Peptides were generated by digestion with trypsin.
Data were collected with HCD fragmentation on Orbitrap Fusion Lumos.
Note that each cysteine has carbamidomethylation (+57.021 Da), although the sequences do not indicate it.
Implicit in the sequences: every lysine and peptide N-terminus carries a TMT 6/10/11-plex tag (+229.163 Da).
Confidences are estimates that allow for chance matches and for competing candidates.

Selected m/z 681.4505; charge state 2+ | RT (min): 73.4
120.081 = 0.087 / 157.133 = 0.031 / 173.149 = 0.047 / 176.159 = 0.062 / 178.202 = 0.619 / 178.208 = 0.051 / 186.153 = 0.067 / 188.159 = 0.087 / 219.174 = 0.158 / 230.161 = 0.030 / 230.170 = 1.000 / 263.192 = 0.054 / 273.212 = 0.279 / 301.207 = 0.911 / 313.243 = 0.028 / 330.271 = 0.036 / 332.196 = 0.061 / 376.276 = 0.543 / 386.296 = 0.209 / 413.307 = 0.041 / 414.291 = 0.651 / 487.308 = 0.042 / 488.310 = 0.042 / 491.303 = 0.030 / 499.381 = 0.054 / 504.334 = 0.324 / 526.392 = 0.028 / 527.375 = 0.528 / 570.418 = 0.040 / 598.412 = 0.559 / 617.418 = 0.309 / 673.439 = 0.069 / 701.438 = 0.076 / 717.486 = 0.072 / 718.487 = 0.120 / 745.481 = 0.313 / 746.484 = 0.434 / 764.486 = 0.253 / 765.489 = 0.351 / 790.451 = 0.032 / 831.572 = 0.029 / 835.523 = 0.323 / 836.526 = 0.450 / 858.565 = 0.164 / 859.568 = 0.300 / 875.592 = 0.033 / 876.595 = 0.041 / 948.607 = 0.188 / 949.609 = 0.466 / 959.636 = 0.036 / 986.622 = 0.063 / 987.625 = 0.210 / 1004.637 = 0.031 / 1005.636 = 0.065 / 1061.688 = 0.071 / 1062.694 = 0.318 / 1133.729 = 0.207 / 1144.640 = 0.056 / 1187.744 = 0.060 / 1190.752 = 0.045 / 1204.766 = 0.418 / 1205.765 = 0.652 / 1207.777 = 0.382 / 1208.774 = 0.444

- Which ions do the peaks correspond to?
  376.276 [y1], 504.334 [y2], 617.418 [y3], 764.486 [y4], 835.523 [y5], 948.607 [y6], 1061.688 [y7], 301.207 [b1], 414.291 [b2], 527.375 [b3], 598.412 [b4], 745.481 [b5], 858.565 [b6], 986.622 [b7], 487.308 [y2-NH3], 273.212 [a1], 386.296 [a2], 499.381 [a3], 570.418 [a4], 717.486 [a5], 332.196 [int. LAF], 120.081 [immonium F], 230.170 [cleaved tag]

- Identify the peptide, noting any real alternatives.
  AILAFLQK (prob. 0.99)

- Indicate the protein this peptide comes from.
  Platelet-activating factor acetylhydrolase 2, cytoplasmic (Pafah2, Q8VDG7), residues 350 to 357; the same sequence is also encoded elsewhere (other genes: 1).

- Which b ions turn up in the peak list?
  b1, b2, b3, b4, b5, b6 and b7.

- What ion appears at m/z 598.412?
  Assignment for m/z 598.412: b4, i.e. the first 4 residues (AILA), charge 1+.